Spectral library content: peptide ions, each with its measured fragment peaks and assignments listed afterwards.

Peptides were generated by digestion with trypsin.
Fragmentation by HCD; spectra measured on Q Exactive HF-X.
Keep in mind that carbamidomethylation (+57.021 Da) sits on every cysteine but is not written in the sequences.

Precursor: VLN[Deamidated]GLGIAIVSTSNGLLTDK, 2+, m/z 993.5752
• 143.1196   7 "int GL-CO"
• 147.1150   8 "y1"
• 171.1152   7 "int GL"
• 185.1675   22 "a2"
• 187.1467   7
• 213.1629   17 "b2"
• 262.1437   13 "y2"
• 270.1844   10
• 281.2261   11
• 284.2007   7 "int LGI"
• 286.1438   32 "int LN[Deamidated]G"
• 313.2281   11
• 327.2068   7
• 328.1920   9 "b3"
• 341.2233   15 "int GLGI"
• 343.1658   18 "int N[Deamidated]GLG"
• 363.1924   28 "y3"
• 371.2340   10 "int AIVS"
• 385.2133   46 "b4"
• 399.2296   17 "int LN[Deamidated]GL"
• 412.2529   7
• 428.2579   10
• 438.2410   10
• 440.2921   8
• 442.2342   15
• 453.2784   11
• 454.3148   7
• 456.2516   24
• 470.3059   27 "a5"
• 476.2781   30 "y4"
• 498.2991   16 "b5"
• 510.2995   8
• 511.3316   7
• 524.3203   7
• 527.3265   15 "a6"
• 537.3105   16 "b6-H2O"
• 541.3439   8
• 551.3275   9
• 555.3215   46 "b6"
• 566.3657   8
• 569.3378   14
• 622.3750   8
• 623.3881   9
• 624.4144   7
• 626.3591   20
• 640.3946   24
• 641.4175   8
• 646.3859   21 "y6"
• 650.3972   14 "b7-H2O"
• 668.4077   25 "b7"
• 711.4520   9 "a8"
• 721.4368   17 "b8-H2O"
• 739.4459   40 "b8"
• 760.4299   12 "y7"
• 834.5212   8 "b9-H2O"
• 847.4642   21 "y8"
• 852.5344   13 "b9"
• 948.5145   24 "y9"
• 1035.5465   85 "y10"
• 1134.6160   88 "y11"
• 1247.7004   59 "y12"
• 1318.7397   100 "y13"
• 1431.8260   14 "y14"
• 1488.8497   43 "y15"
Match probability: 98%

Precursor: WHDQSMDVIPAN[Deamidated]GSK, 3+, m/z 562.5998
• 104.0548   23 "imm. M"
• 110.0732   16 "imm. H"
• 120.0827   20
• 129.1044   33 "y1-H2O"
• 130.0885   16 "y1-NH3"
• 136.0768   17
• 143.1201   24
• 147.1150   31 "y1"
• 157.1359   42
• 171.1517   18
• 175.1220   22
• 185.1313   38
• 185.1682   8
• 187.1467   13
• 193.1001   13
• 199.1471   22
• 201.1261   16
• 223.1594   9
• 237.1268   42
• 244.1688   7
• 251.1516   10
• 265.1221   22
• 270.1852   37
• 275.2119   7
• 287.6492   30 "y6^2+"
• 289.1661   28
• 291.1706   14 "y3"
• 294.1853   35
• 324.1508   9 "b2"
• 365.2238   45
• 378.2072   8
• 381.1466   15
• 389.2612   12
• 406.1993   33 "y4"
• 417.2602   8
• 419.7196   16
• 450.6772   8 "b7^2+"
• 463.2354   30
• 471.2399   34
• 477.2387   14 "y5"
• 506.7592   24
• 545.2338   14
• 556.2811   10 "y6-H2O"
• 574.2914   100 "y6"
• 623.3707   10
• 635.3265   11
• 645.3669   13
• 663.3605   21
• 687.3767   8 "y7"
• 712.4233   14
• 744.4369   9
• 748.4172   14
• 797.5080   8
• 810.4305   44
• 838.4280   10
• 861.4974   18
• 874.4771   13
• 900.3439   33 "b7"
• 901.3361   11
• 911.4587   10
• 925.4600   11
• 941.4700   51
• 999.4127   30 "b8"
• 1012.5084   26
Match probability: 99%

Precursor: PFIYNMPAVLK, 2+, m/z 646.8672
• 103.9427   2
• 104.0557   2 "imm. M"
• 120.0826   8 "imm. F"
• 129.1042   8 "y1-H2O"
• 130.0882   6 "y1-NH3"
• 136.0778   3 "imm. Y"
• 147.1149   11 "y1"
• 169.0995   3 "int PA"
• 213.1626   2 "int VL"
• 217.1366   84 "a2"
• 233.1681   8 "int FI-CO"
• 242.0262   3
• 242.1897   2 "y2-H2O"
• 245.1319   100 "b2"
• 249.1634   2
• 260.2005   14 "y2"
• 261.1634   4 "int FI"
• 268.1693   8 "int PAV"
• 278.1175   4 "int YN"
• 281.0336   2
• 284.2007   8 "int AVL"
• 300.9473   2
• 353.2614   2
• 358.2171   23 "b3"
• 359.2705   4 "y3"
• 369.2906   2
• 370.2946   2
• 381.2548   5 "int PAVL"
• 383.2707   3
• 384.2731   5
• 386.0566   6
• 391.2026   5 "int IYN"
• 397.2864   2
• 398.2898   3
• 399.2141   2 "int MPAV"
• 409.1577   2 "int YNM"
• 425.0650   1
• 469.3638   1
• 493.2897   3 "a4"
• 496.2326   1
• 497.3578   2
• 512.2969   1
• 513.2523   2
• 521.2834   3 "b4"
• 522.2398   2
• 527.3622   38 "y5"
• 577.2486   2
• 590.3059   2
• 618.3010   4 "b5-NH3"
• 635.3256   3 "b5"
• 658.4053   11 "y6"
• 659.3071   2
• 676.3230   4
• 690.3594   2
• 749.3469   2 "b6-NH3"
• 766.3714   5 "b6"
• 772.4514   19 "y7"
• 789.4066   5
• 918.4878   2 "y8-NH3"
• 934.4614   4 "b8"
• 935.5137   46 "y8"
• 1033.5323   3 "b9"
• 1048.5997   36 "y9"
• 1195.6697   12 "y10"
Match probability: 99%

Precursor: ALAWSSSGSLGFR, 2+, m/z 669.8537
• 104.0546   2
• 120.0826   2 "imm. F"
• 120.3892   2
• 129.1040   2
• 130.0671   7
• 132.0828   5
• 136.0775   2
• 147.1150   2
• 157.1358   41 "a2"
• 159.0940   57 "imm. W"
• 170.0630   1
• 175.1216   6 "y1"
• 185.1312   59 "b2"
• 187.0896   9
• 187.1097   2
• 203.1234   2
• 211.1474   3
• 215.1064   2
• 228.1008   2
• 230.1322   15 "int AW-CO"
• 244.1685   2
• 256.1692   29 "b3"
• 257.0952   3
• 258.1273   20 "int AW"
• 272.1647   2
• 274.1231   4 "int WS"
• 300.9467   3
• 322.1919   2 "y2"
• 325.1922   2
• 326.1912   3
• 327.1500   2 "int AWS-H2O"
• 341.1864   2
• 343.1482   1
• 343.2047   2
• 345.1594   3 "int AWS"
• 371.2137   2 "int LAW"
• 379.2144   8 "y3"
• 392.2060   2
• 396.7104   1 "y8-H2O^2+"
• 397.2284   3
• 398.1898   2
• 414.2556   7 "a4"
• 431.2222   2
• 442.2506   6 "b4"
• 492.3013   4 "y4"
• 524.7531   3
• 529.2819   3 "b5"
• 533.7583   3 "y10-NH3^2+"
• 542.2722   2 "y10^2+"
• 568.7830   1 "y11-H2O^2+"
• 579.3309   4 "y5"
• 636.3552   16 "y6"
• 639.3237   2
• 723.3882   20 "y7"
• 792.4129   1 "y8-H2O"
• 810.4216   42 "y8"
• 861.4316   3
• 879.4407   5 "y9-H2O"
• 897.4544   100 "y9"
• 1007.5099   1
• 1065.5146   2
• 1083.5365   30 "y10"
• 1136.5647   1 "y11-H2O"
• 1154.5753   22 "y11"
Match probability: 99%